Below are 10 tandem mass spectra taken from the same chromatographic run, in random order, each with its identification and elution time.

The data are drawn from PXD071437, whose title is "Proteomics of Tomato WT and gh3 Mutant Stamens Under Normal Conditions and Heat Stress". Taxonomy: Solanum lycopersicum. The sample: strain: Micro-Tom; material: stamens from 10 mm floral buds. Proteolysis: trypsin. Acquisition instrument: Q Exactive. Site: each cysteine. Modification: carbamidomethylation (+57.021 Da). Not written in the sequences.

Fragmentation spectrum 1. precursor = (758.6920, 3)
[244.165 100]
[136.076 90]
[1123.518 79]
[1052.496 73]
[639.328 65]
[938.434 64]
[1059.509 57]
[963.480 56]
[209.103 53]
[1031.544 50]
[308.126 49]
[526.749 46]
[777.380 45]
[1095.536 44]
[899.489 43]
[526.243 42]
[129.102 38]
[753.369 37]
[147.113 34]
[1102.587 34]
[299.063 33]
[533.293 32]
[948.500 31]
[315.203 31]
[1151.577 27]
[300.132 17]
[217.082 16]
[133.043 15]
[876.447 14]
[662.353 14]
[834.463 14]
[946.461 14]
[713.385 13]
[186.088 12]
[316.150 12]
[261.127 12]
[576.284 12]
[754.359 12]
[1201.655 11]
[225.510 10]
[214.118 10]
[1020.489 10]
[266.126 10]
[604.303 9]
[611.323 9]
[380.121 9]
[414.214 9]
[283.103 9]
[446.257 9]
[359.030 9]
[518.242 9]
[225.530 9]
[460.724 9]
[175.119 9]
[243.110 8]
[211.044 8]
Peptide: AHGPYINGQNVCSVDM(ox)SLAPK
ID confidence: 0.99
Ion assignments:
* 147.113 = y1+
* 244.165 = y2+
* 315.203 = y3+
* 662.353 = y6+
* 777.380 = y7+
* 876.447 = y8+
* 963.480 = y9+
* 1123.518 = y10+
* 209.103 = b2+
* 266.126 = b3+
* 526.243 = b5+
* 639.328 = b6+
* 753.369 = b7+
* 1052.496 = b10+
* 526.749 = b10++
* 1151.577 = b11+
* 576.284 = b11++
* 129.102 = y1-H2O+
* 713.385 = y7-CH4SO+
* 899.489 = y9-CH4SO+
* 946.461 = y9-NH3+
* 1059.509 = y10-CH4SO+
* 460.724 = b9-H2O++
* 518.242 = b10-NH3++
* 186.088 = int GQ
* 214.118 = int NV
* 243.110 = int QN
* 300.132 = int NGQ
* 133.043 = imm(C(cam))
* 136.076 = imm(Y)
Recorded at 55.2 min

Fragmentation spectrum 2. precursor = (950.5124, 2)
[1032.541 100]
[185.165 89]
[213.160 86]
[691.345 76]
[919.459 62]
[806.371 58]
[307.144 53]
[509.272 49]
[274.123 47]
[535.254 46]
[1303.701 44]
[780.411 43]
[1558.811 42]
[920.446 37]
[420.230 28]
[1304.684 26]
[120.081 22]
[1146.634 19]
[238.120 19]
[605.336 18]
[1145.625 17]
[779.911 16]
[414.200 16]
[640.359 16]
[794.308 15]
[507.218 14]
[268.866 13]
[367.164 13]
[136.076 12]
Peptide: LVEPSAGTIIIDGVDICK
ID confidence: 0.99
Ion assignments:
* 307.144 = y2+
* 420.230 = y3+
* 535.254 = y4+
* 691.345 = y6+
* 806.371 = y7+
* 919.459 = y8+
* 1032.541 = y9+
* 1145.625 = y10+
* 1303.701 = y12+
* 1558.811 = y15+
* 779.911 = y15++
* 213.160 = b2+
* 185.165 = a2+
* 274.123 = int IC
* 414.200 = int PSAGT
* 1146.634 = y10+ 13C
Recorded at 82.8 min

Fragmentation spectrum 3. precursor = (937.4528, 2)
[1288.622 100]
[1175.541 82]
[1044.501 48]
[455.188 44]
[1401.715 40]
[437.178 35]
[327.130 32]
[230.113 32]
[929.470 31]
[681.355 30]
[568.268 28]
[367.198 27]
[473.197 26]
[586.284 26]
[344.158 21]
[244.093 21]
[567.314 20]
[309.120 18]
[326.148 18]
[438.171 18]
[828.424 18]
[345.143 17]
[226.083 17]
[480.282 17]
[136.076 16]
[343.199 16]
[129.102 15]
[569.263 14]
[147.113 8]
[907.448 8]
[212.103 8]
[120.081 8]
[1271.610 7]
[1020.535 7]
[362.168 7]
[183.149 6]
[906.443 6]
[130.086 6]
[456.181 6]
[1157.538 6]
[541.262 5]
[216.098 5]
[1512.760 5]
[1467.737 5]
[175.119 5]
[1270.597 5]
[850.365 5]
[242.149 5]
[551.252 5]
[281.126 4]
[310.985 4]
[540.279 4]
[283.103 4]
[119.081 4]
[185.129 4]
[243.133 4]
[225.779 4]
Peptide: ENTQIIMDTFNSLGYK
ID confidence: 0.99
Ion assignments:
* 147.113 = y1+
* 367.198 = y3+
* 480.282 = y4+
* 567.314 = y5+
* 681.355 = y6+
* 828.424 = y7+
* 929.470 = y8+
* 1044.501 = y9+
* 1175.541 = y10+
* 1288.622 = y11+
* 1401.715 = y12+
* 244.093 = b2+
* 345.143 = b3+
* 473.197 = b4+
* 586.284 = b5+
* 129.102 = y1-H2O+
* 130.086 = y1-NH3+
* 1157.538 = y10-H2O+
* 1271.610 = y11-NH3+
* 226.083 = b2-H2O+
* 327.130 = b3-H2O+
* 455.188 = b4-H2O+
* 568.268 = b5-H2O+
* 569.263 = b5-NH3+
* 216.098 = a2+
* 212.103 = int TQ-H2O
* 230.113 = int TQ
* 242.149 = int QI
* 326.148 = int NTQ-H2O
* 343.199 = int TQI
* 344.158 = int NTQ
* 120.081 = imm(F)
* 136.076 = imm(Y)
Recorded at 87.4 min

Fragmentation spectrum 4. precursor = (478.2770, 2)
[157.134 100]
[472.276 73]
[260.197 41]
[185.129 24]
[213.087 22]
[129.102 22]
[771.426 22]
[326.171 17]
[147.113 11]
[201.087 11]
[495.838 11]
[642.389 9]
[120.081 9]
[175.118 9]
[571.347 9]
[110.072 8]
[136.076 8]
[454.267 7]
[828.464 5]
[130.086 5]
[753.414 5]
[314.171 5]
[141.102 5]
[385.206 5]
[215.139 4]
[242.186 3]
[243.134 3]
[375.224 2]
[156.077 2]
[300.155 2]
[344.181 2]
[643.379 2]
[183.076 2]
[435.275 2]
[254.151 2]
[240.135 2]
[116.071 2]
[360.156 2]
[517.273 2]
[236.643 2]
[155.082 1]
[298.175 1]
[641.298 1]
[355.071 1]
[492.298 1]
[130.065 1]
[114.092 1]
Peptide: AIEAVPDLK
ID confidence: 0.99
Ion assignments:
* 147.113 = y1+
* 260.197 = y2+
* 375.224 = y3+
* 472.276 = y4+
* 236.643 = y4++
* 571.347 = y5+
* 642.389 = y6+
* 771.426 = y7+
* 185.129 = b2+
* 314.171 = b3+
* 385.206 = b4+
* 129.102 = y1-H2O+
* 130.086 = y1-NH3+
* 242.186 = y2-H2O+
* 454.267 = y4-H2O+
* 753.414 = y7-H2O+
* 157.134 = a2+
* 183.076 = int EA-H2O
* 201.087 = int EA
* 213.087 = int PD
* 215.139 = int IE-CO
* 243.134 = int IE
* 300.155 = int EAV
* 326.171 = int PDL
Recorded at 52.6 min

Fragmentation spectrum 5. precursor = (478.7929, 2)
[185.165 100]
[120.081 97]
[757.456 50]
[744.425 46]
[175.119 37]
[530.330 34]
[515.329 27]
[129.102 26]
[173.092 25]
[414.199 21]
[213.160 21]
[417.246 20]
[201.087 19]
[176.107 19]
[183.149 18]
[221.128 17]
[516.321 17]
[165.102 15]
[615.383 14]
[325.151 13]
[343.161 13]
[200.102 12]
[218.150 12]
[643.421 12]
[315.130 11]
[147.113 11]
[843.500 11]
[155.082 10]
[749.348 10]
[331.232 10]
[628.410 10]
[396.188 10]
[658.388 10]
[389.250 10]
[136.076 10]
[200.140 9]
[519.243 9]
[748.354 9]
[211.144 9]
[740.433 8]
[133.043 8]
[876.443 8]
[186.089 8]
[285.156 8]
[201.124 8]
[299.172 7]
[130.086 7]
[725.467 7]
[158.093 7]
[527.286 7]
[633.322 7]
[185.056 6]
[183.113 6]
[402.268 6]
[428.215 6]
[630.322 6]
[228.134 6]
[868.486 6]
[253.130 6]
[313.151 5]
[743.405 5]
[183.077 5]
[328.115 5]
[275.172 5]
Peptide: LVEVNALAK
ID confidence: 0.99
Ion assignments:
* 147.113 = y1+
* 218.150 = y2+
* 331.232 = y3+
* 402.268 = y4+
* 615.383 = y6+
* 744.425 = y7+
* 843.500 = y8+
* 213.160 = b2+
* 129.102 = y1-H2O+
* 130.086 = y1-NH3+
* 200.140 = y2-H2O+
* 201.124 = y2-NH3+
* 185.165 = a2+
* 285.156 = int VNA
* 299.172 = int NAL
* 325.151 = int EVN-H2O
* 343.161 = int EVN
* 414.199 = int EVNA
Recorded at 50.3 min

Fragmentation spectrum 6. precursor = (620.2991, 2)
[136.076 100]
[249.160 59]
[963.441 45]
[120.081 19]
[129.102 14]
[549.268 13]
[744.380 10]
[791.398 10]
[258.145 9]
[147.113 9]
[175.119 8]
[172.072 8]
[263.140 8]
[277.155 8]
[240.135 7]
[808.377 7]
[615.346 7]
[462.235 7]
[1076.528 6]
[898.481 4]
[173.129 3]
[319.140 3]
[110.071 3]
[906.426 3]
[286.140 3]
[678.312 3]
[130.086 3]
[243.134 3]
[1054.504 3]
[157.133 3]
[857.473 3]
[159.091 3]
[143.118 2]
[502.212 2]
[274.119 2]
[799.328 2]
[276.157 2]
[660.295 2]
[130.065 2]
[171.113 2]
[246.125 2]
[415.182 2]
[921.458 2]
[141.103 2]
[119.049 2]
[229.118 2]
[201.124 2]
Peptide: YLGDLESWEK
ID confidence: 0.99
Ion assignments:
* 147.113 = y1+
* 276.157 = y2+
* 462.235 = y3+
* 549.268 = y4+
* 678.312 = y5+
* 791.398 = y6+
* 906.426 = y7+
* 963.441 = y8+
* 1076.528 = y9+
* 277.155 = b2+
* 129.102 = y1-H2O+
* 130.086 = y1-NH3+
* 258.145 = y2-H2O+
* 660.295 = y5-H2O+
* 249.160 = a2+
* 143.118 = int LG-CO
* 171.113 = int LG
* 201.124 = int DL-CO
* 229.118 = int DL
* 243.134 = int LE
* 246.125 = int SW-CO
* 274.119 = int SW
* 286.140 = int LGD
* 415.182 = int GDLE
* 136.076 = imm(Y)
* 159.091 = imm(W)
Recorded at 68.8 min

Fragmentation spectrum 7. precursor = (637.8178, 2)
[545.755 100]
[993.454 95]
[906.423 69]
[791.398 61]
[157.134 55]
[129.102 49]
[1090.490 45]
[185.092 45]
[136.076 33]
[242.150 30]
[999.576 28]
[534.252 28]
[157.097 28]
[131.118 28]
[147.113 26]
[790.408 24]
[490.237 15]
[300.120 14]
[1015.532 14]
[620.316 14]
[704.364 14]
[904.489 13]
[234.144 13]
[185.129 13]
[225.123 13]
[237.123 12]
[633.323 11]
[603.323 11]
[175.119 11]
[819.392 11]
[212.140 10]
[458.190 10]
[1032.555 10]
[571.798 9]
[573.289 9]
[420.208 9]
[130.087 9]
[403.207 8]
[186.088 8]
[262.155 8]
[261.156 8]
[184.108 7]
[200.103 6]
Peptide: LAPSSSEISGNGR
ID confidence: 0.99
Ion assignments:
* 175.119 = y1+
* 403.207 = y4+
* 490.237 = y5+
* 603.323 = y6+
* 819.392 = y8+
* 906.423 = y9+
* 993.454 = y10+
* 545.755 = y11++
* 185.129 = b2+
* 157.134 = a2+
Recorded at 32.0 min

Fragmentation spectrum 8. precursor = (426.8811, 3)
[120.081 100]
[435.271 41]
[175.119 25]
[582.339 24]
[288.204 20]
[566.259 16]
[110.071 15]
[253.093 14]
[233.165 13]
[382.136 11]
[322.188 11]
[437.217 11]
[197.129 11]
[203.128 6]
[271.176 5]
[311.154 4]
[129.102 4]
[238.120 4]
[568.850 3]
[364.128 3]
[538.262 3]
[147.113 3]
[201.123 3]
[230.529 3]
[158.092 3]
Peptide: AIHDEMFFLR
ID confidence: 0.99
Ion assignments:
* 175.119 = y1+
* 288.204 = y2+
* 435.271 = y3+
* 582.339 = y4+
* 322.188 = b3+
* 437.217 = b4+
* 566.259 = b5+
* 158.092 = y1-NH3+
* 271.176 = y2-NH3+
* 538.262 = a5+
* 253.093 = int HD
* 364.128 = int HDE-H2O
* 382.136 = int HDE
* 110.071 = imm(H)
* 120.081 = imm(F)
Recorded at 73.4 min

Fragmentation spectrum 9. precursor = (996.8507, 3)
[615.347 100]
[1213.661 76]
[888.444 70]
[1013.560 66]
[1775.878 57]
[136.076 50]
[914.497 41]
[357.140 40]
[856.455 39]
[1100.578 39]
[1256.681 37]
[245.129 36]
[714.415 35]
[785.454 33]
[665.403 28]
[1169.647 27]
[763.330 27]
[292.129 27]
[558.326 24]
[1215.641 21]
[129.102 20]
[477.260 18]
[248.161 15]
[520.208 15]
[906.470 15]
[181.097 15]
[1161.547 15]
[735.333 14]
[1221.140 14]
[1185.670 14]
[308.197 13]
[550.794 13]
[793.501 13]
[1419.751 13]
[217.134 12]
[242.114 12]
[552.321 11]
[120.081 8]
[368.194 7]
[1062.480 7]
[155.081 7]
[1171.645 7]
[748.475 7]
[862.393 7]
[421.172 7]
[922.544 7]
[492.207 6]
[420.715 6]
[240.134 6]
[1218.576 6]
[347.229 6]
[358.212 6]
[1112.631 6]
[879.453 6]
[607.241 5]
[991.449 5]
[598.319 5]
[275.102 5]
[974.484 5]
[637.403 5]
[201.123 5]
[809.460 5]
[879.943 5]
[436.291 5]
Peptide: YQEKPPLPFIPGSDYSGVVEAVGPNVTK
ID confidence: 0.99
Ion assignments:
* 248.161 = y2+
* 347.229 = y3+
* 558.326 = y5+
* 615.347 = y6+
* 714.415 = y7+
* 785.454 = y8+
* 914.497 = y9+
* 1013.560 = y10+
* 1112.631 = y11+
* 1169.647 = y12+
* 1256.681 = y13+
* 1419.751 = y14+
* 1775.878 = y18+
* 888.444 = y18++
* 292.129 = b2+
* 421.172 = b3+
* 856.455 = b7+
* 477.260 = b8++
* 1100.578 = b9+
* 550.794 = b9++
* 1213.661 = b10+
* 129.102 = y1-H2O+
* 598.319 = y6-NH3+
* 275.102 = b2-NH3+
* 1185.670 = a10+
* 155.081 = int PG
* 201.123 = int VT
* 217.134 = int PF-CO
* 242.114 = int PGS
* 245.129 = int PF
* 308.197 = int PPL
* 357.140 = int PGSD
* 358.212 = int LPF
* 368.194 = int VGPN
* 436.291 = int KPPL
* 520.208 = int PGSDY
* 552.321 = int PPLPF
* 607.241 = int PGSDYS
* 665.403 = int PPLPFI
* 120.081 = imm(F)
* 136.076 = imm(Y)
Recorded at 87.4 min

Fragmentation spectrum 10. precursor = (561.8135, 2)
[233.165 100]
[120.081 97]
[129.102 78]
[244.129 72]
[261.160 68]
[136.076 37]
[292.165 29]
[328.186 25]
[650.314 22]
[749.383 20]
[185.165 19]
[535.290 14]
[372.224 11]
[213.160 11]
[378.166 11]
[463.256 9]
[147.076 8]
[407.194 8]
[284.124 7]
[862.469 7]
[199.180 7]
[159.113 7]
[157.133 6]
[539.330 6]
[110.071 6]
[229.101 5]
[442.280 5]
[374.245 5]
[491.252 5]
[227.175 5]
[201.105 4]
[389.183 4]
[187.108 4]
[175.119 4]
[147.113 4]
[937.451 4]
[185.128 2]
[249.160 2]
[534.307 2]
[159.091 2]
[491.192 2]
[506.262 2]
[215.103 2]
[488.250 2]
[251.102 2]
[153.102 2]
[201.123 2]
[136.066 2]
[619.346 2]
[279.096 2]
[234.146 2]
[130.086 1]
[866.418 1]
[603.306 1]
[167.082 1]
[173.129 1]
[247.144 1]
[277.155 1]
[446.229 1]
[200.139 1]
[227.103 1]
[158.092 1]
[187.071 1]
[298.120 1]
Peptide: FLIVDYKPQ
ID confidence: 0.99
Ion assignments:
* 147.076 = y1+
* 244.129 = y2+
* 372.224 = y3+
* 535.290 = y4+
* 650.314 = y5+
* 749.383 = y6+
* 862.469 = y7+
* 261.160 = b2+
* 374.245 = b3+
* 227.103 = y2-NH3+
* 233.165 = a2+
* 185.165 = int IV-CO
* 187.108 = int VD-CO
* 199.180 = int LI-CO
* 213.160 = int IV
* 215.103 = int VD
* 227.175 = int LI
* 251.102 = int DY-CO
* 279.096 = int DY
* 292.165 = int YK
* 328.186 = int IVD
* 378.166 = int VDY
* 407.194 = int DYK
* 491.252 = int IVDY
* 506.262 = int VDYK
* 120.081 = imm(F)
* 136.076 = imm(Y)
Recorded at 69.0 min